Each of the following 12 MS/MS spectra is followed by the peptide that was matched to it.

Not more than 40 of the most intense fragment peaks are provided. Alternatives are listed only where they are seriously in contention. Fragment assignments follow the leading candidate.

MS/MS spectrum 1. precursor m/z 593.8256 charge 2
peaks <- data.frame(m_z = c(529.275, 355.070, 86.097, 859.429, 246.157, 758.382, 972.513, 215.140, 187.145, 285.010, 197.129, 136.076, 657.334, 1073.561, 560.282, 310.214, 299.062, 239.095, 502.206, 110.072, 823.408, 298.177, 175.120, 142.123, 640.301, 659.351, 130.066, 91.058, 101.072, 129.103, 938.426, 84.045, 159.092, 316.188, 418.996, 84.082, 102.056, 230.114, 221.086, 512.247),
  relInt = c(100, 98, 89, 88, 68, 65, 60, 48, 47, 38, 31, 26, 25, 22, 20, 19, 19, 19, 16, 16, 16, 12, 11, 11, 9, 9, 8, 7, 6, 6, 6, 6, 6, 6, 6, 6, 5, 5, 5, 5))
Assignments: {"84.045": "immonium Q-NH3", "86.097": "immonium L/I", "101.072": "immonium Q", "175.120": "y1+", "187.145": "a2+", "197.129": "b2-H2O+", "215.140": "b2+", "230.114": "int TQ", "246.157": "y2+", "298.177": "int TLT-H2O", "310.214": "b3-H2O+", "316.188": "int TLT", "512.247": "y5-NH3+", "529.275": "y5+", "640.301": "y6-NH3+", "657.334": "y6+", "758.382": "y7+", "859.429": "y8+", "972.513": "y9+", "1073.561": "y10+"}
Interpretation: ITLTTQPADAR
Est. probability: 99%
Alternatives: n/a
Theoretical neutral mass: 1185.6354 Da
Cleavages seen: 8 of 10
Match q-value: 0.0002
Stretches of unproven order: P7-D9

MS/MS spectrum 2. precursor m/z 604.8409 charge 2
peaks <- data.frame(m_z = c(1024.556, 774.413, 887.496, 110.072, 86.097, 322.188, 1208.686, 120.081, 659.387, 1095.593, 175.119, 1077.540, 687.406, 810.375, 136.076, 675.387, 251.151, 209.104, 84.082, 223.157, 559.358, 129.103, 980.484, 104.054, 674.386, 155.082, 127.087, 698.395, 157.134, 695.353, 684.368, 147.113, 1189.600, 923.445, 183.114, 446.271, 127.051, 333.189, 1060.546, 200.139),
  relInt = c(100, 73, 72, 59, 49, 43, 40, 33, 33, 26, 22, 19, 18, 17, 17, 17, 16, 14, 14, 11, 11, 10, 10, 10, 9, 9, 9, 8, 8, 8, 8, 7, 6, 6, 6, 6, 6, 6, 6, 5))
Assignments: {"86.097": "immonium L/I", "110.072": "immonium H", "157.134": "a2+", "175.119": "y1+", "209.104": "int AH", "223.157": "int HL-CO", "251.151": "int HL", "322.188": "b3+", "659.387": "y6+", "774.413": "y7+", "887.496": "y8+", "1024.556": "y9+", "1095.593": "y10+", "1208.686": "precursor+"}
Interpretation: IAHLDGLNLSR
Est. probability: 99%
Alternatives: n/a
Theoretical neutral mass: 1207.6673 Da
Cleavages seen: 6 of 10
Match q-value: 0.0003
Stretches of unproven order: G6-S10

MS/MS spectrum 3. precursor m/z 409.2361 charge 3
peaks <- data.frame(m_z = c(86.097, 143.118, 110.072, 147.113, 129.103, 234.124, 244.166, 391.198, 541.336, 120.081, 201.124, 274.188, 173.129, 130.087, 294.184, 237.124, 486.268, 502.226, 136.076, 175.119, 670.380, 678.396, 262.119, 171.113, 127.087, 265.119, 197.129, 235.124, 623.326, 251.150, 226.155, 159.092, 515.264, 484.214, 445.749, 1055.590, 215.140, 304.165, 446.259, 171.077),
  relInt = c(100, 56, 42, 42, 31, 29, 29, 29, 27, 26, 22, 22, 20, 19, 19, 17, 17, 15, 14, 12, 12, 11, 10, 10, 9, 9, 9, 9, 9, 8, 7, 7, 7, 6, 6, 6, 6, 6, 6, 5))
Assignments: {"86.097": "immonium L/I", "110.072": "immonium H", "129.103": "y1-H2O+", "130.087": "y1-NH3+", "136.076": "immonium Y", "143.118": "a2+", "147.113": "y1+", "171.113": "b2+", "173.129": "int SI-CO", "197.129": "int LT-H2O", "201.124": "int SI", "215.140": "int LT", "226.155": "y2-H2O+", "237.124": "int TY-CO", "244.166": "y2+", "251.150": "int LH", "265.119": "int TY", "515.264": "int TYLH", "541.336": "y5+", "678.396": "y6+", "1055.590": "y9+"}
Interpretation: GLTYLHPSIPK
Est. probability: 99%
Alternatives: n/a
Theoretical neutral mass: 1224.6867 Da
Cleavages seen: 5 of 10
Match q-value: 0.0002
Stretches of unproven order: G1-L2, T3-L5, P7-I9

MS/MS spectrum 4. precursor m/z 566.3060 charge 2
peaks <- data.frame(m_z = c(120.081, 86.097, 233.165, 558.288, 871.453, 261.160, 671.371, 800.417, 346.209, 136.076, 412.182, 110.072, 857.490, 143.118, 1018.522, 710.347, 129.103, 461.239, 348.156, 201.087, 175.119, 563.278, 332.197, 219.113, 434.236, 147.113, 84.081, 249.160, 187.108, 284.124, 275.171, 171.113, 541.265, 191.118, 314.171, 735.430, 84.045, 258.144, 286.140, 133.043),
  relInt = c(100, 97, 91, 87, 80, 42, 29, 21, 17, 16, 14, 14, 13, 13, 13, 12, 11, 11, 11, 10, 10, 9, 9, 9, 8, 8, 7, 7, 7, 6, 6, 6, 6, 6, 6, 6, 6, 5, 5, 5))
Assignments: {"84.045": "immonium E-H2O", "84.081": "immonium K-NH3", "86.097": "immonium L/I", "120.081": "immonium F", "129.103": "y1-H2O+", "147.113": "y1+", "191.118": "int FA-CO", "201.087": "int AE", "219.113": "int FA", "233.165": "a2+", "258.144": "y2-NH3+", "261.160": "b2+", "275.171": "y2+", "284.124": "int PDA", "314.171": "int AEL", "332.197": "b3+", "346.209": "y3+", "348.156": "int FAE", "412.182": "int PDAQ", "461.239": "b4+", "541.265": "y5-NH3+", "558.288": "y5+", "671.371": "b6+", "800.417": "y7+", "871.453": "y8+", "1018.522": "y9+"}
Interpretation: LFAELPDAQK
Est. probability: 99%
Alternatives: n/a
Theoretical neutral mass: 1130.5972 Da
Cleavages seen: 9 of 9
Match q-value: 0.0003
Stretches of unproven order: none

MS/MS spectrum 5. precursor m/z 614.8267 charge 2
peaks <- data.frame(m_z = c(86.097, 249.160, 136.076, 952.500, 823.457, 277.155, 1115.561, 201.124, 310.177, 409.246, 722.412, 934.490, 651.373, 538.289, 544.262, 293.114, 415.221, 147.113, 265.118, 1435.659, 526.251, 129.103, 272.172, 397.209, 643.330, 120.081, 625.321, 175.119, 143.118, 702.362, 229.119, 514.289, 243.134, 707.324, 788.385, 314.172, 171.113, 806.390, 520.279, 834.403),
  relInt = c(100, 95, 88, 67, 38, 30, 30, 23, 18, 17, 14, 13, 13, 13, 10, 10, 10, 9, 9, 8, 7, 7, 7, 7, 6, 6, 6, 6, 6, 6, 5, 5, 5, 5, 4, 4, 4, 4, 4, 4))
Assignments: {"86.097": "immonium L/I", "129.103": "y1-H2O+", "136.076": "immonium Y", "147.113": "y1+", "201.124": "int EV-CO", "229.119": "int EV", "243.134": "int LE", "249.160": "a2+", "265.118": "int YE-CO", "277.155": "b2+", "293.114": "int YE", "310.177": "y2+", "314.172": "int ALE", "409.246": "y3+", "415.221": "int ETAL", "520.279": "y4-H2O+", "538.289": "y4+", "651.373": "y5+", "722.412": "y6+", "823.457": "y7+", "934.490": "y8-H2O+", "952.500": "y8+", "1115.561": "y9+"}
Interpretation: IYETALEVYK
Est. probability: 99%
Alternatives: n/a
Theoretical neutral mass: 1227.6387 Da
Cleavages seen: 9 of 9
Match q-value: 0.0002
Stretches of unproven order: none

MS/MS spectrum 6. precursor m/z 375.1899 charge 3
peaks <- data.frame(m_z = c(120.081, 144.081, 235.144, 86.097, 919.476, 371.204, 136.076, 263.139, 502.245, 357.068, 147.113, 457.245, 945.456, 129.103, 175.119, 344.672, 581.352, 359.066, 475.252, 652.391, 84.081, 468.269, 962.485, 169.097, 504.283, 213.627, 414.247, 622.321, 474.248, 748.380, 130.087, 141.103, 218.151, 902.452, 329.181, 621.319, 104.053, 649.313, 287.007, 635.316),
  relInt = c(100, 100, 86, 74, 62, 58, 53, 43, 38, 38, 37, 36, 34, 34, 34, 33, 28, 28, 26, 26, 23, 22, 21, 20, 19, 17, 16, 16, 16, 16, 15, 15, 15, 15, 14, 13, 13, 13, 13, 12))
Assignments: {"84.081": "immonium K-NH3", "104.053": "immonium M", "120.081": "immonium F", "129.103": "y1-H2O+", "130.087": "y1-NH3+", "147.113": "y1+", "218.151": "y2+", "329.181": "y3-NH3+", "371.204": "b3+", "457.245": "y4-H2O+", "474.248": "a4+", "475.252": "y4+", "502.245": "b4+", "621.319": "a5+", "622.321": "y5+", "649.313": "b5+"}
Interpretation: VRDMFEQAK
Est. probability: 99%
Alternatives: n/a
Theoretical neutral mass: 1122.5492 Da
Cleavages seen: 5 of 8
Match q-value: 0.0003
Stretches of unproven order: V1-D3, E6-Q7

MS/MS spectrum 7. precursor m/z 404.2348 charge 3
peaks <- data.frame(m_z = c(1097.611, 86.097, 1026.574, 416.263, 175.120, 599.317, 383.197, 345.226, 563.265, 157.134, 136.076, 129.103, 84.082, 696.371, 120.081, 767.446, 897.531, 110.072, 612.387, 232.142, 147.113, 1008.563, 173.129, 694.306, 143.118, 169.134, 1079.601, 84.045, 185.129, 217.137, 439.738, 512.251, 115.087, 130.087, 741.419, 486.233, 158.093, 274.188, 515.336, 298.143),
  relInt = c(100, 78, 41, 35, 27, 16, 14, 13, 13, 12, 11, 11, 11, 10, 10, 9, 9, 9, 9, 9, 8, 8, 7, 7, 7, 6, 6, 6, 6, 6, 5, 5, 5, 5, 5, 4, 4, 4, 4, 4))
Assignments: {"84.045": "immonium E-H2O", "86.097": "immonium L/I", "157.134": "a2+", "158.093": "y1-NH3+", "175.120": "y1+", "185.129": "b2+", "274.188": "y2+", "345.226": "y3+", "416.263": "y4+", "486.233": "int AERE", "512.251": "int EREP", "515.336": "y5+", "599.317": "b5+", "612.387": "y6+", "696.371": "b6+", "897.531": "y8+", "1008.563": "y9-H2O+", "1026.574": "y9+", "1079.601": "y10-H2O+", "1097.611": "y10+"}
Interpretation: LAEREPVAAVR
Est. probability: 99%
Alternatives: n/a
Theoretical neutral mass: 1209.6830 Da
Cleavages seen: 9 of 10
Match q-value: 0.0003
Stretches of unproven order: R4-E5

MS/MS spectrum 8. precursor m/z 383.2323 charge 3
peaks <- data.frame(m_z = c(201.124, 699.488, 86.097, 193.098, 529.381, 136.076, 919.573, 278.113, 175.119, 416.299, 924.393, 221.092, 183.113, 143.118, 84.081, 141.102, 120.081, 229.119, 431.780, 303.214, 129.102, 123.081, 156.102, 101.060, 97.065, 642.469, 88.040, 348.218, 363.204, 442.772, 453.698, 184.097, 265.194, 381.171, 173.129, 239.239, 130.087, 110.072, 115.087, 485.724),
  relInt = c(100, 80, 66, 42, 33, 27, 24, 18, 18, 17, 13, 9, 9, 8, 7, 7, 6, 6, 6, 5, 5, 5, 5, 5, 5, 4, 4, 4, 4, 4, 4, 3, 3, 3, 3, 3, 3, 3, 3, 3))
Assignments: {"84.081": "immonium K-NH3", "86.097": "immonium L/I", "88.040": "a1+", "136.076": "immonium Y", "175.119": "y1+", "193.098": "int GY-CO", "201.124": "a2+", "221.092": "int GY", "229.119": "b2+", "265.194": "y4++", "278.113": "int GYG", "303.214": "y2+", "416.299": "y3+", "431.780": "y7++", "529.381": "y4+", "642.469": "y5+", "699.488": "y6+", "919.573": "y8+"}
Interpretation: DLGYGLLLKR
Est. probability: 99%
Alternatives: n/a
Theoretical neutral mass: 1146.6761 Da
Cleavages seen: 8 of 9
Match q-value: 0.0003
Stretches of unproven order: D1-L2

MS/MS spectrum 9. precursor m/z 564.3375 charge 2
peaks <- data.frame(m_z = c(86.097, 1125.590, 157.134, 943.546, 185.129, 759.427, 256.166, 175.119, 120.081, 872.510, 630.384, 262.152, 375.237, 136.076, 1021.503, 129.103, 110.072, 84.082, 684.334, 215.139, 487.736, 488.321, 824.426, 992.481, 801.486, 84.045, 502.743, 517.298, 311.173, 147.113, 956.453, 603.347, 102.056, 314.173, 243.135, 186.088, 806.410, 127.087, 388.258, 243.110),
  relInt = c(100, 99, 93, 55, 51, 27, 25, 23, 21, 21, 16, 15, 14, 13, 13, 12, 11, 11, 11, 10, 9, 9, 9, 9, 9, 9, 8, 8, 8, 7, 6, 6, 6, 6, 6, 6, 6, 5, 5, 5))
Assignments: {"84.045": "immonium E-H2O", "84.082": "immonium K-NH3", "86.097": "immonium L/I", "102.056": "immonium E", "129.103": "y1-H2O+", "147.113": "y1+", "157.134": "a2+", "185.129": "b2+", "215.139": "int LE-CO", "243.135": "int LE", "256.166": "b3+", "314.173": "int ALE", "388.258": "y3+", "517.298": "y4+", "630.384": "y5+", "759.427": "y6+", "872.510": "y7+", "943.546": "y8+"}
Interpretation: AIALELEQLK
Est. probability: 99%
Alternatives: n/a
Theoretical neutral mass: 1126.6598 Da
Cleavages seen: 7 of 9
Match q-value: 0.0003
Stretches of unproven order: A1-I2, Q8-L9

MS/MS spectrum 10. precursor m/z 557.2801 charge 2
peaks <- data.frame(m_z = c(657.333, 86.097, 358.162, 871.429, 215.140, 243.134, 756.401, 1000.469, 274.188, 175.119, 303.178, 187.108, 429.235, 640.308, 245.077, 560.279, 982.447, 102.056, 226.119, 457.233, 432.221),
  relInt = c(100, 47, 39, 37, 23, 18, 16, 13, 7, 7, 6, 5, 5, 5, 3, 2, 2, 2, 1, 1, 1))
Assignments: {"86.097": "immonium L/I", "102.056": "immonium E", "175.119": "y1+", "215.140": "a2+", "226.119": "int PQ", "243.134": "b2+", "245.077": "int ED", "303.178": "y2+", "358.162": "b3+", "429.235": "a4+", "432.221": "y3+", "457.233": "b4+", "560.279": "y4+", "640.308": "y5-NH3+", "657.333": "y5+", "756.401": "y6+", "871.429": "y7+", "1000.469": "y8+"}
Interpretation: IEDVPQEQR
Est. probability: 99%
Alternatives: n/a
Theoretical neutral mass: 1112.5462 Da
Cleavages seen: 8 of 8
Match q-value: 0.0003
Stretches of unproven order: none

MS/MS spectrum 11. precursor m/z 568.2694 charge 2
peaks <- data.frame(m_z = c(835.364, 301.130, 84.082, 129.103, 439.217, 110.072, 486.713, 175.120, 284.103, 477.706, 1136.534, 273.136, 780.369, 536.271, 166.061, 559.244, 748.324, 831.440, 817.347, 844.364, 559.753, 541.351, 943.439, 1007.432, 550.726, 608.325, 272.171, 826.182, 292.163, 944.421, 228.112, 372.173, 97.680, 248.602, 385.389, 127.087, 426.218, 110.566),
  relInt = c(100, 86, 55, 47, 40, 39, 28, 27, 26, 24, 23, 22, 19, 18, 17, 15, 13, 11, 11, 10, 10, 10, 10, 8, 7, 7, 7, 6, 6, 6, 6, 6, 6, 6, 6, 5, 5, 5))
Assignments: {"84.082": "immonium K-NH3", "110.072": "immonium H", "175.120": "y1+", "292.163": "b2+", "426.218": "y3+", "536.271": "precursor-CH4SO++", "559.753": "precursor-NH3++", "608.325": "y5-CH4SO+", "780.369": "y7-CH4SO+", "844.364": "y7+", "1007.432": "y8+"}
Interpretation: KYGDM(ox)VNHR
Est. probability: 90%
Alternatives: n/a
Theoretical neutral mass: 1134.5240 Da
Cleavages seen: 4 of 8
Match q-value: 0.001
Stretches of unproven order: G3-V6, N7-H8

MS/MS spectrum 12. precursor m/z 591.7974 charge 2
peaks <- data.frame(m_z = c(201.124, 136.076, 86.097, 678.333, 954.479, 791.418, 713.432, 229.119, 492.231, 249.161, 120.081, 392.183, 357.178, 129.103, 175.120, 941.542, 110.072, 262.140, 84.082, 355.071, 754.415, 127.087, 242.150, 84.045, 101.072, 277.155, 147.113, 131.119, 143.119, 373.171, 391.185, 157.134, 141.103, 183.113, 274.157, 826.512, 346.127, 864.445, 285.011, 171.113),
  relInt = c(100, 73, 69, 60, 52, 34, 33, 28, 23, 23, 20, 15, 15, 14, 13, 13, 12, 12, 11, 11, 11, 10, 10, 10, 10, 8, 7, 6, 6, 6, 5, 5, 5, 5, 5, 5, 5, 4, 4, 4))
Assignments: {"84.045": "immonium E-H2O", "84.082": "immonium K-NH3", "86.097": "immonium L/I", "129.103": "y1-H2O+", "136.076": "immonium Y", "147.113": "y1+", "201.124": "a2+", "229.119": "b2+", "249.161": "int IY-CO", "262.140": "y2+", "277.155": "int IY", "346.127": "int TED", "373.171": "y3-H2O+", "391.185": "y3+", "392.183": "b3+", "492.231": "y4+", "678.333": "y6+", "791.418": "y7+", "954.479": "y8+"}
Interpretation: DIYLSVTEDK
Est. probability: 99%
Alternatives: n/a
Theoretical neutral mass: 1181.5816 Da
Cleavages seen: 7 of 9
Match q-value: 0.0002
Stretches of unproven order: D1-I2, S5-V6

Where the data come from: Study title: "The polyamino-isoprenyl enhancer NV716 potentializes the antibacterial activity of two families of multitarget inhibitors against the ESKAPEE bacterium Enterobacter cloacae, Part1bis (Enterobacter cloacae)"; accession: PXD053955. Organism of origin: Enterobacter cloacae. Digestion protease: trypsin. Mass spectrometer used: Q Exactive Plus. Where isotope peaks gave a fragment's charge, it was converted to its singly charged m/z.